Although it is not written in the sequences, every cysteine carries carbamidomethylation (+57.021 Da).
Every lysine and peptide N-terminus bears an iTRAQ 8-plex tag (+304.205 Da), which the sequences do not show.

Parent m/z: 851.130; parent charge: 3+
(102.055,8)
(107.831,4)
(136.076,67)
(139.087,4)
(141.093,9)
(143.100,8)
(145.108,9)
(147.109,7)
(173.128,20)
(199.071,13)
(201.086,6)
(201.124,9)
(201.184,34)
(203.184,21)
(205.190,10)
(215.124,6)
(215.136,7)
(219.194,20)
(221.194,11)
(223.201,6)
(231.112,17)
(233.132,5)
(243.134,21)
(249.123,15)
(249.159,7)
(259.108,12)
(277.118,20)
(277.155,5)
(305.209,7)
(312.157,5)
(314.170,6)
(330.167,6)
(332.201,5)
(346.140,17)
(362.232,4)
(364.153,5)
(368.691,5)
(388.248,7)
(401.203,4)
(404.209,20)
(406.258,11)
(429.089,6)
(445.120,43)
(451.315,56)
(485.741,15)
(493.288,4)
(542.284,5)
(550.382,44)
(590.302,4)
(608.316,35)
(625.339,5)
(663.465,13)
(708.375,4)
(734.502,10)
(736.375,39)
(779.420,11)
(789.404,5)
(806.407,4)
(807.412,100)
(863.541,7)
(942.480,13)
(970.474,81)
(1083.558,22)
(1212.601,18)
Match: TSDQAYIEFESIEAIVK
Probability: 99%
Elemental formula: C101[13C]14H183N25[15N]2O37 | Matched intensity: 71% | Bonds covered: 13 of 16 | Source protein: Phosphatidylinositol 3,4,5-trisphosphate 5-phosphatase 2 (Inppl1, Q9WVR3) | Position in protein: 743-759 | Measured neutral mass: 2550.368 Da | Stretches of unproven order: F9-I12
Identified fragments:
* 102.055 = immonium E
* 136.076 = immonium Y
* 173.128 = internal-SI-CO
* 201.086 = internal-EA
* 201.124 = internal-SI
* 215.136 = internal-IE-CO
* 243.134 = internal-IE
* 249.123 = internal-EF-CO
* 249.159 = internal-YI-CO
* 259.108 = internal-EF-H2O
* 277.118 = internal-EF
* 277.155 = internal-YI
* 305.209 = tag ion
* 312.157 = internal-ESI-H2O
* 314.170 = internal-IEA
* 330.167 = internal-ESI
* 346.140 = internal-FES-H2O
* 364.153 = internal-FES
* 401.203 = internal-SIEA
* 406.258 = b1
* 451.315 = y1
* 493.288 = b2
* 550.382 = y2
* 590.302 = b3-H2O
* 608.316 = b3
* 663.465 = y3
* 708.375 = a4
* 734.502 = y4
* 736.375 = b4
* 779.420 = a5
* 789.404 = b5-H2O
* 807.412 = b5
* 863.541 = y5
* 942.480 = a6
* 970.474 = b6
* 1083.558 = b7
* 1212.601 = b8

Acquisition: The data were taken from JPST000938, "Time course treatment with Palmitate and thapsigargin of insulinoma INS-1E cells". Species of origin: Rattus rattus. Sample details: material: INS-1E insulinoma cells; strain: INS-1E. Proteolysis: trypsin. The spectra come from LTQ Orbitrap Velos, and fragmentation was by HCD.